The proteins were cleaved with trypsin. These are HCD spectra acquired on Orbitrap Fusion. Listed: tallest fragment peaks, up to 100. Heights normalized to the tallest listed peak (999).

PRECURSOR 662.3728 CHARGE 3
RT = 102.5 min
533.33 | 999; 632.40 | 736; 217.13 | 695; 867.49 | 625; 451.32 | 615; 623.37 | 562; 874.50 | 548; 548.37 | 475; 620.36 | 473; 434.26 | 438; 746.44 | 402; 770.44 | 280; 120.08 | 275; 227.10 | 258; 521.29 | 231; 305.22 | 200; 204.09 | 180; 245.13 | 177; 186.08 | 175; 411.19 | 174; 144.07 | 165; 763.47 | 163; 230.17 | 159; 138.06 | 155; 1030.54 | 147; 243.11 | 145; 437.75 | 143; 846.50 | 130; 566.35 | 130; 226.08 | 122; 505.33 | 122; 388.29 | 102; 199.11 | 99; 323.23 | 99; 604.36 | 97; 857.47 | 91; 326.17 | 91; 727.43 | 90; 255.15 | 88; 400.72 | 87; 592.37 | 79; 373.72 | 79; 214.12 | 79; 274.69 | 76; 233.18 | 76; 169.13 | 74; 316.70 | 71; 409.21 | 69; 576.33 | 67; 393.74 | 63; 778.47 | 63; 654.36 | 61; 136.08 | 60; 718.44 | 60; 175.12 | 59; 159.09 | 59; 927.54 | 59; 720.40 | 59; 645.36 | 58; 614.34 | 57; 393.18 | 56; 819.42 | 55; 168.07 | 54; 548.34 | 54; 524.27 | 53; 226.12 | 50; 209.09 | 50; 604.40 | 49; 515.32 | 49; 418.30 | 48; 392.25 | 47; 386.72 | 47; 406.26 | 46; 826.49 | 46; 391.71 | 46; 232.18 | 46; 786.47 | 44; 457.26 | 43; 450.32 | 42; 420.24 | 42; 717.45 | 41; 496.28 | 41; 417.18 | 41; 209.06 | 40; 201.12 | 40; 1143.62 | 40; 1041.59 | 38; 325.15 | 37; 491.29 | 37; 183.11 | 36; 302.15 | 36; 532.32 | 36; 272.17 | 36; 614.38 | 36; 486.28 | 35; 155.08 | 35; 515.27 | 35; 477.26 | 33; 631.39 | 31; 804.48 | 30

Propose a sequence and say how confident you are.
[TMTpro]-EVVNQPFPFGDK[TMTpro]
Chance of being right: 99%

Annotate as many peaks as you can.
120.08 = imm(F), 214.12 = internal VN, 217.13 = internal PF-CO, 226.12 = internal QP, 243.11 = internal NQ, 245.13 = internal PF, 302.15 = internal PFG, 305.22 = tag ion, 406.26 = a1, 417.18 = internal PFGD, 434.26 = b1, 451.32 = y1, 505.33 = a2, 515.32 = b2-H2O, 533.33 = b2, 548.34 = y2-H2O, 566.35 = y2, 604.40 = a3, 614.38 = b3-H2O, 623.37 = y3, 632.40 = b3, 718.44 = a4, 746.44 = b4, 770.44 = y4, 846.50 = a5, 857.47 = b5-NH3, 867.49 = y5, 874.50 = b5

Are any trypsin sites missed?
Zero missed sites.

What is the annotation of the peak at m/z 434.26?
The signal at m/z 434.26 is annotated b1: the first residue (E), charge 1+.